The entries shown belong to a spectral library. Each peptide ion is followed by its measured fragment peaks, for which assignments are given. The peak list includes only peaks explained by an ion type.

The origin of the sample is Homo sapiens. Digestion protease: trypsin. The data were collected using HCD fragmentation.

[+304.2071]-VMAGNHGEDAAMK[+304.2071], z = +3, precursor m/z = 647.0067
(110.071 100%) H immonium
(195.087 6%) HG internal
(305.216 14%) cleaved tag
(376.289 5%) a1
(404.284 17%) b1
(439.157 5%) HGED internal
(449.235 7%) b6-NH3++
(451.322 33%) y1
(457.747 14%) b6++
(477.745 3%) b7-NH3++
(486.258 14%) b7++
(535.325 13%) b2
(542.268 4%) b8-NH3++
(550.778 10%) b8++
(581.798 4%) y8++
(582.361 26%) y2
(599.779 10%) b9-NH3++
(606.363 11%) b3
(608.292 36%) b9++
(635.302 4%) b10-NH3++
(643.810 13%) b10++
(653.399 19%) y3
(663.383 16%) b4
(679.328 7%) b11++
(724.436 17%) y4
(749.432 13%) a5
(777.426 60%) b5
(839.463 12%) y5
(968.507 6%) y6
(1025.527 16%) y7
Certainty: very high, 99%

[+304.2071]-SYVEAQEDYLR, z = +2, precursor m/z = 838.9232
(112.087 6%) R-NH3 immonium
(136.075 27%) Y immonium
(158.092 10%) y1-NH3
(175.119 63%) y1
(200.102 5%) AQ internal
(271.176 11%) y2-NH3
(288.203 8%) y2
(305.215 7%) cleaved tag
(311.132 4%) EAQ-H2O internal
(329.143 4%) EAQ internal
(364.250 4%) a1
(373.132 5%) QED internal
(392.245 20%) b1
(434.237 6%) y3-NH3
(444.170 4%) AQED internal
(451.265 100%) y3
(527.314 6%) a2
(549.262 5%) y4-NH3
(555.310 20%) b2
(566.292 26%) y4
(626.380 5%) a3
(654.378 25%) b3
(695.328 5%) y5
(755.420 5%) a4
(783.420 35%) b4
(806.363 4%) y6-NH3
(823.390 8%) y6
(854.456 17%) b5
(894.428 41%) y7
(982.522 8%) b6
(1023.472 12%) y8
(1122.541 11%) y9
(1226.583 18%) b8
(1285.599 15%) y10
(1372.631 11%) b9-NH3
(1389.638 4%) b9
Certainty: very high, 99%

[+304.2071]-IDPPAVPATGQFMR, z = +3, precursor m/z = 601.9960
(120.081 16%) F immonium
(141.102 21%) PA-CO internal
(158.092 3%) y1-NH3
(169.097 17%) PA internal
(175.118 21%) y1
(197.128 3%) VP internal
(266.150 4%) PPA internal
(270.144 4%) PAT internal
(287.135 4%) TGQ internal
(305.215 15%) cleaved tag
(390.304 14%) a1
(418.299 51%) b1
(445.220 5%) y8-H2O++
(453.226 3%) y3
(454.226 9%) y8++
(533.325 100%) b2
(630.378 43%) b3
(638.306 10%) y5
(739.352 29%) y6
(770.473 6%) a5
(792.377 4%) y7-H2O
(798.467 21%) b5
(810.389 29%) y7
(889.434 3%) y8-H2O
(890.421 6%) y8-NH3
(897.537 4%) b6
(907.442 76%) y8
Certainty: very high, 99%

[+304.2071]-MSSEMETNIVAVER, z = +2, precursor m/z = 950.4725
(158.092 12%) y1-NH3
(175.119 100%) y1
(304.161 12%) y2
(305.215 48%) cleaved tag
(408.262 27%) a1
(436.256 46%) b1
(474.265 24%) y4
(523.287 15%) b2
(573.335 20%) y5
(610.322 12%) b3
(739.362 43%) b4
(800.460 12%) y7
(801.465 12%) y7 13C
(870.399 30%) b5
(901.506 34%) y8
(902.509 38%) y8 13C
(941.968 22%) precursor-NH3++
(999.442 29%) b6
(1161.589 24%) y10
(1214.536 25%) b8
(1215.534 30%) b8 13C
(1464.691 17%) y13
Certainty: high, 90%

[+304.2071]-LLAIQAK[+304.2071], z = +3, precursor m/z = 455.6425
(157.133 3%) LA-CO internal
(172.108 2%) QA-CO internal
(185.129 1%) LA internal
(200.103 1%) QA internal
(226.164 3%) y1++
(242.150 3%) IQ internal
(261.683 2%) y2++
(305.215 8%) cleaved tag
(390.305 9%) a1
(418.299 33%) b1
(451.321 36%) y1
(503.389 3%) a2
(522.357 40%) y2
(531.383 60%) b2
(574.425 6%) a3
(602.420 100%) b3
(632.404 2%) y3-H2O
(633.389 15%) y3-NH3
(650.415 10%) y3
(687.508 3%) a4
(715.504 12%) b4
Certainty: very high, 98%